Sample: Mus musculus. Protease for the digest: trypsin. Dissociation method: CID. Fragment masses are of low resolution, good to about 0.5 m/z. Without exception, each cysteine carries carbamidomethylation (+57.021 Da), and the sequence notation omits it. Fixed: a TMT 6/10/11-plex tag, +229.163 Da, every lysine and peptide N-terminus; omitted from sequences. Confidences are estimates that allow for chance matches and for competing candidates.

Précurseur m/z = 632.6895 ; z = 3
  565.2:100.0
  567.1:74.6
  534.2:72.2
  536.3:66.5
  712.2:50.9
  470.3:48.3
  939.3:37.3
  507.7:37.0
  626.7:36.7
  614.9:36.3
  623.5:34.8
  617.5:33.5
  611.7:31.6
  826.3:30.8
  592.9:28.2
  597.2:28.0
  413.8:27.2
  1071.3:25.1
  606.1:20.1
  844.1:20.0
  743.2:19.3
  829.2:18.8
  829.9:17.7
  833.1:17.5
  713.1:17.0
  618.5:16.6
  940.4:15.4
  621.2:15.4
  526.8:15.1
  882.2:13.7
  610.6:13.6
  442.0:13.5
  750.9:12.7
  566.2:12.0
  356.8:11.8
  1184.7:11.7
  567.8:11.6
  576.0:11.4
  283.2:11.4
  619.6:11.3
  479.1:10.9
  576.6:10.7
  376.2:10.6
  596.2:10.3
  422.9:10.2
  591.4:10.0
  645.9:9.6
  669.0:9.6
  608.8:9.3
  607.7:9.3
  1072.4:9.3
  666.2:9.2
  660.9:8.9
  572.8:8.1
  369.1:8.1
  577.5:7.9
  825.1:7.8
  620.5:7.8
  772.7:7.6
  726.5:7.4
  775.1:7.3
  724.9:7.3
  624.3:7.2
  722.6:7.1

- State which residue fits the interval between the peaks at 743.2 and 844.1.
  With a residue mass of 101.0, threonine (T) matches the gap of 100.9.

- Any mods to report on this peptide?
  Negative.

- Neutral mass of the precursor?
  M = (m/z − 1.00728) × 3 = 1895.047 Da.

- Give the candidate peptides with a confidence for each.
  IDGDITLGGLFPVHGR
Estimated confidence: 0.99

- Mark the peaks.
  {"y5": 565.2, "b9++": 536.3, "y6": 712.2, "y9++": 470.3, "y9": 939.3, "b8++": 507.7, "precursor-H2O+++": 626.7, "b6-H2O": 826.3, "b10++": 592.9, "b9": 1071.3, "b6": 844.1, "b5": 743.2, "b14++": 833.1, "y6 M+1": 713.1, "y9 M+1": 940.4, "y10++": 526.8, "y8": 882.2, "y8++": 442.0, "y5 M+1": 566.2, "y6++": 356.8, "y5++": 283.2, "y12+++ or b6++": 422.9, "b9 M+1": 1072.4, "b11++": 666.2, "y3": 369.1, "y7": 825.1}

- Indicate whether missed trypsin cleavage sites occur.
  There are none.

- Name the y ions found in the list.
  y3, y5, y6, y7, y8, y9 and y10.

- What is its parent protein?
  Metabotropic glutamate receptor 4 (Grm4, Q68EF4), residues 45 to 60.